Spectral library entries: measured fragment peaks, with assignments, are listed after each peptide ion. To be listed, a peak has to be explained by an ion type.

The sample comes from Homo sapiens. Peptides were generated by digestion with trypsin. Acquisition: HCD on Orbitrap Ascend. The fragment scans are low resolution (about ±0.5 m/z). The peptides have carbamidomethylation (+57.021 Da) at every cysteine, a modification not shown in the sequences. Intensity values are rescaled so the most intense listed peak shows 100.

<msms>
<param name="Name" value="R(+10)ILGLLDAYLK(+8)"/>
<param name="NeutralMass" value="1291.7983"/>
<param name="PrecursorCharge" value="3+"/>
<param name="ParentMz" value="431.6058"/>
<mzs>136.1 155.1 268.1 422.3 450.3 451.3 502.4 563.4 564.4 617.3 618.4 676.5 730.4</mzs>
<intensities>40 14 24 10 92 9 22 100 11 64 9 9 19</intensities>
<annotation>"imm(Y)" "y1" "y2" "y7^2+ or a4" "b4" "b4 M+1" "y4" "b5" "b5 M+1" "y5" "y5 M+1" "b6" "y6"</annotation>
</msms>
Confidence: very high

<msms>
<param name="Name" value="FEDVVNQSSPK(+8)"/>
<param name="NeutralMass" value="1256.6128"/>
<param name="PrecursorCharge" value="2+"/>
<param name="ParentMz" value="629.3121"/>
<mzs>155.1 249.1 252.2 277.1 339.2 392.2 426.2 463.3 668.4 767.5 866.5 981.6 1110.6</mzs>
<intensities>27 52 21 39 23 55 25 24 78 59 24 100 23</intensities>
<annotation>"y1" "a2" "y2" "b2" "y3" "b3" "y4" "a4" "y6" "y7" "y8" "y9" "y10"</annotation>
</msms>
Confidence: very high